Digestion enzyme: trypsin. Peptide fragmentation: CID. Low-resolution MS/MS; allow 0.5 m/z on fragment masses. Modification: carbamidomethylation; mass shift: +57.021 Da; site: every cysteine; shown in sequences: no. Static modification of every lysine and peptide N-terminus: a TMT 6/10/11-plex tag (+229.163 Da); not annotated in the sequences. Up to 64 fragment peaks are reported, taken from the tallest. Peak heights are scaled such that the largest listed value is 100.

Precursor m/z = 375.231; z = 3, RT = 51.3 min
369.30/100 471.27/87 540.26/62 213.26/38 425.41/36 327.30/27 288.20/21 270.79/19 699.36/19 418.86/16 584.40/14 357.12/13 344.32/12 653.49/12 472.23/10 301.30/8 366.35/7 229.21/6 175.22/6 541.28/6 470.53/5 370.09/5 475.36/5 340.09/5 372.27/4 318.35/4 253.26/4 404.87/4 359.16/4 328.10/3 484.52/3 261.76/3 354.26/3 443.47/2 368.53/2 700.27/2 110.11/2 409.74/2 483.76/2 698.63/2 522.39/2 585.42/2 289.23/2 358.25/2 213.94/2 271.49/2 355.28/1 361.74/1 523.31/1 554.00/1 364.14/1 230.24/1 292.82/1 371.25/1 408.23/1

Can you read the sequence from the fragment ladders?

The precursor has m/z 375.231 and charge 3+, which gives a neutral mass of 1122.671 Da.

y-ion series, C-terminus onward, starting at 19.018 (water plus a proton):
y1 175.22: +156.20 = R
y2 288.20: +112.98 = L/I
y3 425.41: +137.21 = H
y4 540.26: +114.85 = D
y5 653.49: +113.23 = L/I
Going from the last y ion to the whole peptide (MH+): 470.19 = a gap consistent with L/I + Q, after taking off the terminal +229.16

b series, N-terminal residue first, counted from a proton (1.007):
b1 301.30: +300.29 = A with the terminal +229.16
b2 372.27: +70.97 = A
b3 471.27: +99.00 = V
b4 584.40: +113.13 = L/I
b5 699.36: +114.96 = D
Mass difference, last b ion to MH+ minus H2O: 406.31 = a gap that this step does not resolve

The matched peptide is AAVLDHLR, calculated mass 1122.671 Da. The ladders do not distinguish L from I.

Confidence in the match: 0.99
Peak identities: 110.11 immonium H, 175.22 y1, 213.26 y3^2, 270.79 y4^2, 288.20 y2, 301.30 b1, 327.30 y5^2, 344.32 a2, 354.26 b2-H2O, 369.30 p-H2O^3, 372.27 b2, 418.86 b6^2, 425.41 y3, 443.47 a3, 471.27 b3, 472.23 b3 13C, 475.36 b7^2, 540.26 y4, 541.28 y4 13C, 584.40 b4, 585.42 b4 13C, 653.49 y5, 699.36 b5, 700.27 b5 13C